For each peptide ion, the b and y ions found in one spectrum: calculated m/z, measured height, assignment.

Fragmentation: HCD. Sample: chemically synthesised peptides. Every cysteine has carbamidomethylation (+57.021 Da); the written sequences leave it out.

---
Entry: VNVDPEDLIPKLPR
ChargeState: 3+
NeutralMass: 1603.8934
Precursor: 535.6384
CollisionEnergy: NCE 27
peaks:
- {mz: 175.119, intensity: 1, label: "y1"}
- {mz: 214.119, intensity: 36, label: "b2"}
- {mz: 272.172, intensity: 2, label: "y2"}
- {mz: 305.705, intensity: 6, label: "y5(2+)"}
- {mz: 313.187, intensity: 4, label: "b3"}
- {mz: 362.247, intensity: 1, label: "y6(2+)"}
- {mz: 385.256, intensity: 1, label: "y3"}
- {mz: 418.789, intensity: 1, label: "y7(2+)"}
- {mz: 428.214, intensity: 4, label: "b4"}
- {mz: 476.303, intensity: 2, label: "y8(2+)"}
- {mz: 513.351, intensity: 1, label: "y4"}
- {mz: 540.824, intensity: 2, label: "y9(2+)"}
- {mz: 589.351, intensity: 100, label: "y10(2+)"}
- {mz: 610.404, intensity: 36, label: "y5"}
- {mz: 646.864, intensity: 48, label: "y11(2+)"}
- {mz: 696.398, intensity: 42, label: "y12(2+)"}
- {mz: 723.488, intensity: 5, label: "y6"}
- {mz: 753.420, intensity: 21, label: "y13(2+)"}
- {mz: 836.572, intensity: 3, label: "y7"}
- {mz: 882.420, intensity: 2, label: "b8"}
- {mz: 951.599, intensity: 4, label: "y8"}
- {mz: 1080.641, intensity: 1, label: "y9"}
- {mz: 1177.694, intensity: 4, label: "y10"}
- {mz: 1292.721, intensity: 1, label: "y11"}

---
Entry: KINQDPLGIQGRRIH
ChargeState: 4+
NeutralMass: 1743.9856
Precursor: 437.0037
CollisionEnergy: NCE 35
peaks:
- {mz: 156.077, intensity: 59, label: "y1"}
- {mz: 242.186, intensity: 4, label: "b2"}
- {mz: 242.648, intensity: 2, label: "b4(2+)"}
- {mz: 269.161, intensity: 2, label: "y2"}
- {mz: 300.161, intensity: 3, label: "b5(2+)"}
- {mz: 319.696, intensity: 1, label: "y5(2+)"}
- {mz: 348.687, intensity: 2, label: "b6(2+)"}
- {mz: 356.229, intensity: 7, label: "b3"}
- {mz: 382.900, intensity: 8, label: "y10(3+)"}
- {mz: 383.725, intensity: 4, label: "y6(2+)"}
- {mz: 425.262, intensity: 2, label: "y3"}
- {mz: 440.267, intensity: 6, label: "y7(2+)"}
- {mz: 468.778, intensity: 100, label: "y8(2+)"}
- {mz: 484.288, intensity: 10, label: "b4"}
- {mz: 525.320, intensity: 38, label: "y9(2+)"}
- {mz: 554.311, intensity: 2, label: "b10(2+)"}
- {mz: 573.846, intensity: 58, label: "y10(2+)"}
- {mz: 599.315, intensity: 37, label: "b5"}
- {mz: 696.367, intensity: 5, label: "b6"}

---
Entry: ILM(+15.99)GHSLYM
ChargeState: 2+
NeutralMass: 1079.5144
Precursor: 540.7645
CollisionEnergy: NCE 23
peaks:
- {mz: 150.058, intensity: 88, label: "y1"}
- {mz: 227.175, intensity: 50, label: "b2"}
- {mz: 313.122, intensity: 83, label: "y2"}
- {mz: 374.211, intensity: 9, label: "b3"}
- {mz: 384.707, intensity: 10, label: "b7(2+)"}
- {mz: 466.239, intensity: 40, label: "b8(2+)"}
- {mz: 484.222, intensity: 21, label: "y8(2+)"}
- {mz: 568.291, intensity: 8, label: "b5"}
- {mz: 655.323, intensity: 9, label: "b6"}
- {mz: 707.318, intensity: 16, label: "y6"}
- {mz: 768.407, intensity: 65, label: "b7"}
- {mz: 854.354, intensity: 81, label: "y7"}
- {mz: 931.471, intensity: 100, label: "b8"}
- {mz: 967.438, intensity: 26, label: "y8"}

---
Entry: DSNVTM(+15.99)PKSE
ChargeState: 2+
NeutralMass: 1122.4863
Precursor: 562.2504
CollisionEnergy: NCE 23
peaks:
- {mz: 148.060, intensity: 9, label: "y1"}
- {mz: 203.066, intensity: 7, label: "b2"}
- {mz: 235.092, intensity: 12, label: "y2"}
- {mz: 317.109, intensity: 23, label: "b3"}
- {mz: 354.665, intensity: 3, label: "y6(2+)"}
- {mz: 416.178, intensity: 33, label: "b4"}
- {mz: 460.240, intensity: 64, label: "y4"}
- {mz: 461.221, intensity: 19, label: "y8(2+)"}
- {mz: 488.724, intensity: 6, label: "b9(2+)"}
- {mz: 504.737, intensity: 5, label: "y9(2+)"}
- {mz: 517.225, intensity: 6, label: "b5"}
- {mz: 607.276, intensity: 19, label: "y5"}
- {mz: 664.261, intensity: 22, label: "b6"}
- {mz: 708.323, intensity: 100, label: "y6"}
- {mz: 807.392, intensity: 15, label: "y7"}
- {mz: 889.408, intensity: 4, label: "b8"}
- {mz: 921.435, intensity: 13, label: "y8"}
- {mz: 976.440, intensity: 5, label: "b9"}

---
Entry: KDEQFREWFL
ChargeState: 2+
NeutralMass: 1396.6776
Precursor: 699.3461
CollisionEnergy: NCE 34
peaks:
- {mz: 132.102, intensity: 34, label: "y1"}
- {mz: 244.129, intensity: 42, label: "b2"}
- {mz: 279.170, intensity: 58, label: "y2"}
- {mz: 402.704, intensity: 6, label: "b6(2+)"}
- {mz: 465.250, intensity: 3, label: "y3"}
- {mz: 467.225, intensity: 25, label: "b7(2+)"}
- {mz: 501.230, intensity: 4, label: "b4"}
- {mz: 560.265, intensity: 57, label: "b8(2+)"}
- {mz: 633.799, intensity: 42, label: "b9(2+)"}
- {mz: 648.299, intensity: 5, label: "b5"}
- {mz: 750.393, intensity: 28, label: "y5"}
- {mz: 804.400, intensity: 12, label: "b6"}
- {mz: 897.462, intensity: 51, label: "y6"}
- {mz: 933.442, intensity: 20, label: "b7"}
- {mz: 1025.520, intensity: 42, label: "y7"}
- {mz: 1119.522, intensity: 26, label: "b8"}
- {mz: 1154.563, intensity: 69, label: "y8"}
- {mz: 1266.590, intensity: 4, label: "b9"}
- {mz: 1269.590, intensity: 100, label: "y9"}

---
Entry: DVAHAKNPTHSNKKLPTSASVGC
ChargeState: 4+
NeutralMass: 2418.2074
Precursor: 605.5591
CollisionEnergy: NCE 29
peaks:
- {mz: 179.048, intensity: 100, label: "y1"}
- {mz: 215.103, intensity: 10, label: "b2"}
- {mz: 236.070, intensity: 63, label: "y2"}
- {mz: 286.140, intensity: 12, label: "b3"}
- {mz: 335.138, intensity: 4, label: "y3"}
- {mz: 423.199, intensity: 5, label: "b4"}
- {mz: 494.236, intensity: 2, label: "b5"}
- {mz: 536.270, intensity: 8, label: "b10(2+)"}
- {mz: 579.786, intensity: 4, label: "b11(2+)"}
- {mz: 666.689, intensity: 8, label: "b19(3+)"}
- {mz: 695.699, intensity: 33, label: "b20(3+)"}
- {mz: 728.722, intensity: 34, label: "b21(3+)"}
- {mz: 735.711, intensity: 3, label: "y21(3+)"}
- {mz: 736.374, intensity: 5, label: "b7"}
- {mz: 743.378, intensity: 3, label: "y14(2+)"}
- {mz: 747.729, intensity: 30, label: "b22(3+)"}
- {mz: 1043.045, intensity: 2, label: "b20(2+)"}

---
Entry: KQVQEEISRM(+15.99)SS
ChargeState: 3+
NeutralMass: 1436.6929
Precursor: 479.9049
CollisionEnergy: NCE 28
peaks:
- {mz: 106.050, intensity: 6, label: "y1"}
- {mz: 193.082, intensity: 4, label: "y2"}
- {mz: 242.648, intensity: 4, label: "b4(2+)"}
- {mz: 257.161, intensity: 3, label: "b2"}
- {mz: 292.129, intensity: 4, label: "y5(2+)"}
- {mz: 307.169, intensity: 6, label: "b5(2+)"}
- {mz: 348.671, intensity: 13, label: "y6(2+)"}
- {mz: 356.229, intensity: 17, label: "b3"}
- {mz: 371.690, intensity: 13, label: "b6(2+)"}
- {mz: 484.288, intensity: 16, label: "b4"}
- {mz: 496.218, intensity: 9, label: "y4"}
- {mz: 583.250, intensity: 100, label: "y5"}
- {mz: 613.330, intensity: 28, label: "b5"}
- {mz: 623.316, intensity: 12, label: "b10(2+)"}
- {mz: 666.832, intensity: 12, label: "b11(2+)"}
- {mz: 696.334, intensity: 45, label: "y6"}
- {mz: 742.373, intensity: 57, label: "b6"}
- {mz: 825.377, intensity: 11, label: "y7"}
- {mz: 855.457, intensity: 4, label: "b7"}

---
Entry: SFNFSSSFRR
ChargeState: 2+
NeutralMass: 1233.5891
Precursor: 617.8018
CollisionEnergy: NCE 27
peaks:
- {mz: 175.119, intensity: 100, label: "y1"}
- {mz: 235.108, intensity: 57, label: "b2"}
- {mz: 326.680, intensity: 6, label: "y5(2+)"}
- {mz: 349.151, intensity: 55, label: "b3"}
- {mz: 370.196, intensity: 8, label: "y6(2+)"}
- {mz: 443.730, intensity: 19, label: "y7(2+)"}
- {mz: 478.288, intensity: 6, label: "y3"}
- {mz: 496.219, intensity: 21, label: "b4"}
- {mz: 500.752, intensity: 58, label: "y8(2+)"}
- {mz: 574.286, intensity: 29, label: "y9(2+)"}
- {mz: 652.353, intensity: 10, label: "y5"}
- {mz: 739.385, intensity: 40, label: "y6"}
- {mz: 886.453, intensity: 19, label: "y7"}
- {mz: 1000.496, intensity: 16, label: "y8"}
- {mz: 1060.485, intensity: 66, label: "b9"}